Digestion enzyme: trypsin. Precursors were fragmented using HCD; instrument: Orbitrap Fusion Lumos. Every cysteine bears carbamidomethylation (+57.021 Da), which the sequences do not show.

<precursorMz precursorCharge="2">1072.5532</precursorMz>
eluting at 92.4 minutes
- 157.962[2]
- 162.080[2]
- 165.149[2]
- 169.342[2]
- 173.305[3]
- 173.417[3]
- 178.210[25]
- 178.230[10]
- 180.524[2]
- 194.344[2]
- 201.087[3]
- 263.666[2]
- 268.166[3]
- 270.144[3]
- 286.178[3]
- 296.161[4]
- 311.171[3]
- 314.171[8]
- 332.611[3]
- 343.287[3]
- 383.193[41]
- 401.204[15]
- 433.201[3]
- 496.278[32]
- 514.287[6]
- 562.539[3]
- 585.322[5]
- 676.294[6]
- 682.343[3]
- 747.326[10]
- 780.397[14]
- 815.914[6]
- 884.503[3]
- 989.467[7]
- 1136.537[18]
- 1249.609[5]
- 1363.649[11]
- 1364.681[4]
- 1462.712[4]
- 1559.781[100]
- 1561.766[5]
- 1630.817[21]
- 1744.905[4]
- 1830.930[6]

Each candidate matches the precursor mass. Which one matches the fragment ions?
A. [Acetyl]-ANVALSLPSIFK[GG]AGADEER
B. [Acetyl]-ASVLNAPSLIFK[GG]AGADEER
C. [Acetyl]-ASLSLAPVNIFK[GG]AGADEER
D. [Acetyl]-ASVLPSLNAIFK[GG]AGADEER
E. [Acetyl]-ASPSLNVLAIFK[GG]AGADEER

Candidate C, [Acetyl]-ASLSLAPVNIFK[GG]AGADEER. For the b and y ions, the match counts are 6 for A, 7 for B, 19 for C, 7 for D and 7 for E.

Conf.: firm
What each peak is: y13 = 1559.781, b4-H2O = 383.193, b5-H2O = 496.278, y14 = 1630.817, y9 = 1136.537, b4 = 401.204, y13^2+ = 780.397, y11 = 1363.649, y7 = 747.326, b3 = 314.171, y8 = 989.467, b5 = 514.287, y16 = 1830.930, y6 = 676.294, y14^2+ = 815.914, y10 = 1249.609, b6 = 585.322, b3-H2O = 296.161, y12 = 1462.712, PVN internal = 311.171, y11^2+ = 682.343, a3 = 286.178, APV internal = 268.166, y3 = 433.201, b2 = 201.087